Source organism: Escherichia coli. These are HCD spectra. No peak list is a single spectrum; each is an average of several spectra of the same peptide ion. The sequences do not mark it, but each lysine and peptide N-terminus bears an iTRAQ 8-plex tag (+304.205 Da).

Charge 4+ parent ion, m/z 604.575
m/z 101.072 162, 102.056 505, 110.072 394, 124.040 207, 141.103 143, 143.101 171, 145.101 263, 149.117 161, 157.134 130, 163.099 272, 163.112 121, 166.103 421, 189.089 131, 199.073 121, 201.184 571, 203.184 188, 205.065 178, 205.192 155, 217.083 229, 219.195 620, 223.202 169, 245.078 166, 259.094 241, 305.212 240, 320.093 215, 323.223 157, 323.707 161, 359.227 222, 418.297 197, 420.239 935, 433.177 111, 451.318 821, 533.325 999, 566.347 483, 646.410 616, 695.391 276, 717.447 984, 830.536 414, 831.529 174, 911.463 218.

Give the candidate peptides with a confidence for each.
DIIAILGM(+15.99)DELSEEDK, near certain

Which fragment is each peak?
451.318 y1 +K, 566.347 y2 +D, 695.391 y3 +E, 911.463 y5 +SE, 420.239 b1 +D, 533.325 b2 +I, 646.410 b3 +I, 717.447 b4 +A, 830.536 b5 +I, 189.089 internal SE-CO, 199.073 internal SE-H2O, 205.065 internal GM(+15.99), 217.083 internal SE, 245.078 internal DE, 259.094 internal EE, 320.093 internal GM(+15.99)D, 433.177 internal LGM(+15.99)D, 102.056 immonium E, 305.212 intact tag, 831.529 b5 isotope

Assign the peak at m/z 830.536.
You are looking at b5 at m/z 830.536, which corresponds to the first 5 residues (DIIAI), charge 1+.

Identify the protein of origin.
ATP synthase subunit beta (atpD, P0ABB4), residues 373 to 388.